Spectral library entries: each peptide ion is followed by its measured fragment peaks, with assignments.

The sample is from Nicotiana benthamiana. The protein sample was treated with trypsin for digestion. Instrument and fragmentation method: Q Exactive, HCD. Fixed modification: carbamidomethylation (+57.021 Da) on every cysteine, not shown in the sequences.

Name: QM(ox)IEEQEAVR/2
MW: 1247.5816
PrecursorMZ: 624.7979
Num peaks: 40
167.08 163
171.08 109
175.12 415 y1
189.09 128
195.08 364
199.07 132
234.14 115
243.13 115 internal-IE
259.07 591 b2-NH3
270.14 132
276.10 191 b2
344.16 191
345.22 162 y3
372.16 209 b3-NH3
376.22 240
474.27 226 y4
475.28 157
489.28 172
515.17 219
583.79 780
602.33 370 y5
604.33 210
606.33 185
615.79 999 precursor-H2O++
616.78 183
633.33 473
717.42 152
731.37 653 y6
803.43 132
832.44 240
842.40 191 y7-H2O
860.41 991 y7
863.38 127
912.49 156
917.47 144
955.46 110
956.47 139 y8-NH3
973.49 960 y8
1030.50 139
1033.51 175
Certainty: confident

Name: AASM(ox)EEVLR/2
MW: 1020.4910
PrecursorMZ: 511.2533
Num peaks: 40
154.05 161
171.08 100
175.12 288 y1
200.04 54
204.13 94
212.10 60 b3-H2O
218.15 48
230.11 62 b3
233.09 48
235.07 144 internal-SM(ox)
251.10 66
279.10 69
288.20 155 y2
364.70 104 y6-CH4SO++
387.27 209 y3
396.70 111 y6++
399.21 167
408.22 285 y7-CH4SO++
431.21 68 y7-H2O++
440.21 135 y7++
466.73 65 y8-H2O++
470.25 45
478.72 49
479.26 49
516.31 382 y4
560.34 91
627.35 118 y5-H2O
631.38 53
645.36 999 y5
647.38 47
728.39 178 y6-CH4SO
745.43 127
752.37 49
764.43 87
792.39 202 y6
815.43 444 y7-CH4SO
843.42 49
860.44 112
861.41 54 y7-H2O
879.42 383 y7
Certainty: confident

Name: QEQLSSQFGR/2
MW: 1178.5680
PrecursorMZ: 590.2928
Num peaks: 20
175.12 112 y1
240.10 215 b2-H2O
241.08 206 b2-NH3
250.34 92
258.11 207 b2
369.14 434 b3-NH3
474.27 259
475.27 999
507.26 118 y4
581.28 516 precursor-H2O++
581.79 558 precursor-H2O++ isotope
594.30 327 y5
681.33 720 y6
696.61 117
761.39 126
794.42 451 y7
795.42 232
922.47 400 y8
941.18 116
1051.47 129
Certainty: confident